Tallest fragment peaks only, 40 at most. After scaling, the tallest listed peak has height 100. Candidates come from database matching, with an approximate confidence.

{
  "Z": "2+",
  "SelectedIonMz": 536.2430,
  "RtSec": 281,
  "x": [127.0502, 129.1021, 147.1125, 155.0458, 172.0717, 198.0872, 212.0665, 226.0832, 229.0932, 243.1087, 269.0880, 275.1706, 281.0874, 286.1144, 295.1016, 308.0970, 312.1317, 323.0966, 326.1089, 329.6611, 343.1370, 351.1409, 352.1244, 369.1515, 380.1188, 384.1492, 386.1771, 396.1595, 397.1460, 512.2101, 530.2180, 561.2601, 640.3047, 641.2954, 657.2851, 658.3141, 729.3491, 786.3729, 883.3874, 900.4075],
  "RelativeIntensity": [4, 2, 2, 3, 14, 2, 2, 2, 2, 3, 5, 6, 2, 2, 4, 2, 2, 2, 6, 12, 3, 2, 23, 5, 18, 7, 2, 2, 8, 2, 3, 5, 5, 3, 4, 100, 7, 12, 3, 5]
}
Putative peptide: GNNGAPGNDGAK
Confidence: confident
Mods: none
Calculated mass: 1070.4741 Da
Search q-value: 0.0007
Protein match: Collagen alpha-1(I) chain (Col1a1, P02454)
Position in protein: 687-698
Protein's organism: Rattus norvegicus
Order not shown by the fragments: G1-N2, G7-D9, G10-A11
Annotation: 129.1021 y1-H2O; 147.1125 y1; 155.0458 b2-NH3; 172.0717 b2; 229.0932 int. NN; 243.1087 int. NGA; 269.0880 b3-NH3; 275.1706 y3; 286.1144 b3; 326.1089 b4-NH3; 329.6611 y7^2; 343.1370 b4; 384.1492 int. PGND; 396.1595 b5-H2O; 397.1460 b5-NH3; 512.2101 int. PGNDGA; 561.2601 y6; 640.3047 y7-H2O; 658.3141 y7; 729.3491 y8; 786.3729 y9; 883.3874 y10-NH3; 900.4075 y10

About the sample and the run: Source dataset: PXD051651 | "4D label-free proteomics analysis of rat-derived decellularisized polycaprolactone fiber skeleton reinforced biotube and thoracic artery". Organism: Rattus norvegicus. The sample: material: decellularized polycaprolactone fiber reinforced biotube. Cleavage enzyme: trypsin. Run on Orbitrap Fusion, fragmented with HCD.